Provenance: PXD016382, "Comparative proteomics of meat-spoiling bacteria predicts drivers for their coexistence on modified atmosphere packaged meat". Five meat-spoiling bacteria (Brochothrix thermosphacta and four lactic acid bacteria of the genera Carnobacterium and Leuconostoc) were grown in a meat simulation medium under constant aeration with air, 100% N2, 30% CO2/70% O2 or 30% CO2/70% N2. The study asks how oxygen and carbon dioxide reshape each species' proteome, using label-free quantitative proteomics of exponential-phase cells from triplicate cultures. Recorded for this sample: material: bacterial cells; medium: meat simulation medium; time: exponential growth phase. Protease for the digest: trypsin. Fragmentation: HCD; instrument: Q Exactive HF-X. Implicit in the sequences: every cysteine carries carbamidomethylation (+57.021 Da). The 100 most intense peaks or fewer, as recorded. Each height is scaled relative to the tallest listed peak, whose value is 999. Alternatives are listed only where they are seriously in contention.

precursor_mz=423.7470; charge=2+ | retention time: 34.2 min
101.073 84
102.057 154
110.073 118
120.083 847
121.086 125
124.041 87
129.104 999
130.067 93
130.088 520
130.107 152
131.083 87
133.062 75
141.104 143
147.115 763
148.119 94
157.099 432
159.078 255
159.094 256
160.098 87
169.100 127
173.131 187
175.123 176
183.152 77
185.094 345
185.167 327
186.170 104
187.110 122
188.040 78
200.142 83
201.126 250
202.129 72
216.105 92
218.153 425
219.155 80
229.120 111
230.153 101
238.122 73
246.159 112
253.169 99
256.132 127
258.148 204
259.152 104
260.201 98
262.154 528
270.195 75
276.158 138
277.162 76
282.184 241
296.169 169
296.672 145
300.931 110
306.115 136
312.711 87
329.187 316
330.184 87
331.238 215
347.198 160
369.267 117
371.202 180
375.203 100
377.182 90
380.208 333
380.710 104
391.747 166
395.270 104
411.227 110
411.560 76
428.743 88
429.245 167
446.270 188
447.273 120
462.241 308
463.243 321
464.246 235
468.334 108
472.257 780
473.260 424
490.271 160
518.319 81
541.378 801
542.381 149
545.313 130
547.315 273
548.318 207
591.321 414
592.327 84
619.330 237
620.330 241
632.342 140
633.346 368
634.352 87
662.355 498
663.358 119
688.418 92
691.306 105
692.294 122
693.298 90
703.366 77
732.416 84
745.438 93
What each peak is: [(147.115, "y1 +K"), (260.201, "y2 +L"), (331.238, "y3 +A"), (541.378, "y5 +PI"), (688.418, "y6 +M[+15.9949]"), (745.438, "y7 +G"), (159.078, "b2 +TG"), (306.115, "b3 +M[+15.9949]"), (129.104, "y1-H2O"), (130.088, "y1-NH3"), (131.083, "a2"), (391.747, "p-CH4SO++"), (130.107, "y1-H2O isotope"), (148.119, "y1 isotope"), (542.381, "y5 isotope")]
Possible identities:
1) TGM[+15.9949]PIALK - 0.99
PTMs: oxidation on M3
Formula: C37H67N9O11S
Calculated monoisotopic mass: 845.4681 Da
Bond coverage: 6 of 7
Observed mass: 845.479 Da
Stretches of unproven order: P4-I5
Probably co-isolated: RIVVEQGIEAR (3+, m/z 423.92): y1 175.123, y2 246.159, b2 270.195, b3 369.267, y3 375.203, b4 468.334, y5 545.313